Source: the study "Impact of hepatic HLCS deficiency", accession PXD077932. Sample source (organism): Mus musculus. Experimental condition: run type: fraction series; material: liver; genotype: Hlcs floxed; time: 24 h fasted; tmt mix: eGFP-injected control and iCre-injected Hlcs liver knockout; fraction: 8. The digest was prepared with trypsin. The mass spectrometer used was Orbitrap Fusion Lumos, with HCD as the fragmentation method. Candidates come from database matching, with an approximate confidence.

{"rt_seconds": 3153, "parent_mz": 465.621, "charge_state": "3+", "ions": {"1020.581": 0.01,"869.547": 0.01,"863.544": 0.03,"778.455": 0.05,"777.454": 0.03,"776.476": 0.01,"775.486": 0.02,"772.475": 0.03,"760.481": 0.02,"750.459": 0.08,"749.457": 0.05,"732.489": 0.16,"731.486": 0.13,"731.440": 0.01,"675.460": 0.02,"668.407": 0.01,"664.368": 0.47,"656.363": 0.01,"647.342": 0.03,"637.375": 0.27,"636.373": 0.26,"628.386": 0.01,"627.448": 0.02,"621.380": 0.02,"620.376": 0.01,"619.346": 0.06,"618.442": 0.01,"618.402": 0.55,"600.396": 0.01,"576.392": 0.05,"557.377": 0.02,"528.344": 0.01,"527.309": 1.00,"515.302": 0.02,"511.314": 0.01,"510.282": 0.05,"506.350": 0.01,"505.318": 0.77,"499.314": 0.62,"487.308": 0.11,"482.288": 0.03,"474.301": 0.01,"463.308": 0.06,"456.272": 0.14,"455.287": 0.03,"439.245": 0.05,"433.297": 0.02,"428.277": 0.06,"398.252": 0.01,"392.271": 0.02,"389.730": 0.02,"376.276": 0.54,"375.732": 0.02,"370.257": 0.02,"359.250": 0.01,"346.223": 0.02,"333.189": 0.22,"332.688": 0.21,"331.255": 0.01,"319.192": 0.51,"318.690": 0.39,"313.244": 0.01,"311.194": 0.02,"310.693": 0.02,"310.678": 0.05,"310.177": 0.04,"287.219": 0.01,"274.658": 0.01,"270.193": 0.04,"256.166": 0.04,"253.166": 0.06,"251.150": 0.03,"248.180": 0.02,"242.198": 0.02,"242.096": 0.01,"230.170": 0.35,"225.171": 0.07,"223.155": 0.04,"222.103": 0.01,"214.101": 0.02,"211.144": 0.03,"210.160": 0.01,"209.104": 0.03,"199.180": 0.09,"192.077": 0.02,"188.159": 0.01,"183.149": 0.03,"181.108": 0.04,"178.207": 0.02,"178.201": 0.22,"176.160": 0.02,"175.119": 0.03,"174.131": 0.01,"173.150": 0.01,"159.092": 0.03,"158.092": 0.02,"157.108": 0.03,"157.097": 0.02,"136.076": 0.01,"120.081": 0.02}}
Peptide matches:
* RLWAHLIEK[TMT6plex], 99%
Modified residues: a TMT 6/10/11-plex tag on K9; Formula: C63[13C]4H108N17[15N]O14; Matched intensity: 63%; Protein match: Methylmalonyl-CoA mutase, mitochondrial (Mmut, P16332); Position in protein: 325-333; Organism: Mus musculus; Measured neutral mass: 1393.841 Da; Order not fixed by the main ion series: R1-L2
Explained peaks: 159.092: W immonium; 181.108: int(AH-28); 209.104: int(AH); 223.155: int(HL-28); 230.170: tag ion; 242.198: a2; 251.150: int(HL); 253.166: y2^2+; 270.193: b2; 332.688: b5^2+; 359.250: y1-17; 376.276: y1; 428.277: a3; 439.245: b3-17; 456.272: b3; 487.308: y2-18; 499.314: a4; 505.318: y2; 510.282: b4-17; 527.309: b4; 600.396: y3-18; 618.402: y3; 636.373: a5; 647.342: b5-17; 664.368: b5; 731.486: y4; 749.457: a6; 777.454: b6